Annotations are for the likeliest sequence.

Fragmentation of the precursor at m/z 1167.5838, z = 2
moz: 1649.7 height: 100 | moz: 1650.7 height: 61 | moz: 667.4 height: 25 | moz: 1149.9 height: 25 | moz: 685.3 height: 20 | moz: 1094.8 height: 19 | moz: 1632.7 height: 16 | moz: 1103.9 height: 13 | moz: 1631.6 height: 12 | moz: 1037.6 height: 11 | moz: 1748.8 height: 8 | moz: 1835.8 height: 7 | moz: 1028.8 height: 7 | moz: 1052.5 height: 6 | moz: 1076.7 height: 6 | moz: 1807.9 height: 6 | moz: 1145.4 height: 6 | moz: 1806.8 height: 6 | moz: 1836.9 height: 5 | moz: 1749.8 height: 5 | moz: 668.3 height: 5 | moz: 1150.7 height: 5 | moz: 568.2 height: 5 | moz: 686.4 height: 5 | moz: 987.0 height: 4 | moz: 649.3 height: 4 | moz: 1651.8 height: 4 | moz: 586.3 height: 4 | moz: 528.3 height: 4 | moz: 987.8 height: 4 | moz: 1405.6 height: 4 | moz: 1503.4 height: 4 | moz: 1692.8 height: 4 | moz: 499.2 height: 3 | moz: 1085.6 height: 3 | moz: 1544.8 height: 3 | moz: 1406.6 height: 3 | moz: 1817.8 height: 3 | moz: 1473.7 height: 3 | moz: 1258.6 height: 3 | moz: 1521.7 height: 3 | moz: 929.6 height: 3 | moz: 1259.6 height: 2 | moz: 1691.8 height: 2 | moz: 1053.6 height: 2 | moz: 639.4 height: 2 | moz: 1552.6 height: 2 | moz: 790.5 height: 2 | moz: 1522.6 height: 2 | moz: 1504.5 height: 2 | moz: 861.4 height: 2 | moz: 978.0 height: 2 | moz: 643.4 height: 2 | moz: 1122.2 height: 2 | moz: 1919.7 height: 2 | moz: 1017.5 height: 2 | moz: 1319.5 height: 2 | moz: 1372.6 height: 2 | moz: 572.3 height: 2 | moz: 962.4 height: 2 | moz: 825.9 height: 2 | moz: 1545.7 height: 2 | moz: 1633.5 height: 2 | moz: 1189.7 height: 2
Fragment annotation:
1649.7,y14
1650.7,y14+i
667.4,b6-H2O
685.3,b6
1094.8,b19(2+)
1632.7,y14-NH3
1631.6,y14-H2O
1037.6,y18(2+)
1748.8,y15
1835.8,y16
1807.9,b16+i
1145.4,b10
1806.8,b16
1836.9,y16+i
1749.8,y15+i
568.2,b5-H2O
686.4,b6+i
987.0,y17(2+)
586.3,b5
528.3,y4
1405.6,y12
499.2,b4
1544.8,b14
1406.6,y12+i
1817.8,y16-H2O
1473.7,b13
1258.6,b11
1259.6,b11+i
1691.8,b15
1552.6,y13
861.4,y7
643.4,y5
1372.6,b12
962.4,y8
1545.7,b14+i
1633.5,y14-NH3+i
Peptide call: FITHSVPFSEINTAFDLMHK (0.99)
PTMs: none | Theoretical neutral mass: 2333.1514 Da | Share of listed intensity explained: 75% | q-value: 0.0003 | Precursor neutral mass: 2333.153 Da | Order taken from the database: F1-I2, S9-E10, L17-H19

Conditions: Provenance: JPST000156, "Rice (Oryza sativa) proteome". The biological source of the sample is Oryza sativa. Sample conditions: material: undifferentiated cultured cells; extract: tryptic digest. For digestion, trypsin was used. Source instrument: LTQ Orbitrap. Fragment m/z values are accurate only to about 0.5.